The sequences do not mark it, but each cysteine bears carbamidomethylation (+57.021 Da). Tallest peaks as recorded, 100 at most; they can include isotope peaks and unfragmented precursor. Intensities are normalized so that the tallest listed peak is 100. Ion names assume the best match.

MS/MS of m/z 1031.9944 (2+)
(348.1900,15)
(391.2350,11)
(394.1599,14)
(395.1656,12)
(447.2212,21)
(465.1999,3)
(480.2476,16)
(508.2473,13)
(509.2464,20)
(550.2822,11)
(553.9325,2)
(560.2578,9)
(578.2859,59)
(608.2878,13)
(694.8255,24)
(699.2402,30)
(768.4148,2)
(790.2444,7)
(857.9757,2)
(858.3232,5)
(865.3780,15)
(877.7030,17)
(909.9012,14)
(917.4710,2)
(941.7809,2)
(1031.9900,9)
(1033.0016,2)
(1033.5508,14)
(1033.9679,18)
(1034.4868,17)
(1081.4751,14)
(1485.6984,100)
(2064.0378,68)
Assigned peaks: 348.1900 = YLA internal; 394.1599 = b3; 550.2822 = a5; 578.2859 = b5; 608.2878 = y6; 694.8255 = y13 2+; 865.3780 = y8; 1031.9900 = precursor 2+; 1081.4751 = y10; 1485.6984 = y14
Candidate: TEYLAPPPLSEEQASSTDK
Estimated probability: 90%
Not ruled out: none in contention
Modified residues: none
Backbone bonds with an ion: 6 of 18
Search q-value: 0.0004
Taxon: Saccharomyces cerevisiae

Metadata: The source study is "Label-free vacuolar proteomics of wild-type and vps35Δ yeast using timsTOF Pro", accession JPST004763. This sample is of Saccharomyces cerevisiae origin. Vacuoles were isolated from wild-type and vps35 deletion Saccharomyces cerevisiae grown to stationary phase and analysed by label-free proteomics. The aim was to identify retromer cargoes that accumulate in vacuoles when the retromer subunit Vps35 is missing. Conditions of this sample: strain: BY4741; material: isolated vacuoles; genotype: vps35 deletion; time: stationary phase. enzyme=trypsin. The data come from timsTOF Pro.